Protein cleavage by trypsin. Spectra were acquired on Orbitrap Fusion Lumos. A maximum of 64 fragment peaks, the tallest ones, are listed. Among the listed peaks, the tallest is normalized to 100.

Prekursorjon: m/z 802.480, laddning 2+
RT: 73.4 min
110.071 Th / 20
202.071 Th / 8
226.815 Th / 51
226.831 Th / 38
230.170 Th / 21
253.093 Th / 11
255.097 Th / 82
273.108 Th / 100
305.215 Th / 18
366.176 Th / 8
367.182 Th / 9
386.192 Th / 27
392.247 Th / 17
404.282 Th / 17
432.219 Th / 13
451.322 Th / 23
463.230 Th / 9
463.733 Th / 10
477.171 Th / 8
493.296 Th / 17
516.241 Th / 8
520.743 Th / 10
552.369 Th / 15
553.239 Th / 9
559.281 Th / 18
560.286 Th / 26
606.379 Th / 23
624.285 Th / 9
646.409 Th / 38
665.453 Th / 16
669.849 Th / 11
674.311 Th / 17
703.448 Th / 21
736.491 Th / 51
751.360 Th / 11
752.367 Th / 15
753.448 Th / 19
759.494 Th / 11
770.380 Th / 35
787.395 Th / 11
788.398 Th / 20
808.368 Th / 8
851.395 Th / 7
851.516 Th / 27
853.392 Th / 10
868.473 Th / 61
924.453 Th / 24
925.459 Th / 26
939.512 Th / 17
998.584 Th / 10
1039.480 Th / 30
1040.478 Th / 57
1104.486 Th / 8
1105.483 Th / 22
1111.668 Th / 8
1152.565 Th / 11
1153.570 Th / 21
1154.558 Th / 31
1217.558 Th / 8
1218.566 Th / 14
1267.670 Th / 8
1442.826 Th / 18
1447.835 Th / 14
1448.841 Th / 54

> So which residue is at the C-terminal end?
The residue is lysine (K).

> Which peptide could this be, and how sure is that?
(+304.21)-STLFN(+0.98)ALTK(+304.21) (99%)

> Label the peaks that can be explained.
{"451.322": "y1", "552.369": "y2", "665.453": "y3", "736.491": "y4", "851.516": "y5", "998.584": "y6", "1111.668": "y7", "392.247": "b1", "493.296": "b2", "606.379": "b3", "753.448": "b4", "868.473": "b5", "939.512": "b6", "305.215": "whole tag"}

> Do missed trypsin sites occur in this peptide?
The peptide contains none.

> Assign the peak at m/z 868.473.
Peak at m/z 868.473, assigned b5: the first 5 residues (STLFN), charge 1+.

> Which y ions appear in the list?
y1, y2, y3, y4, y5, y6 and y7.

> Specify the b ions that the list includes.
b1, b2, b3, b4, b5 and b6.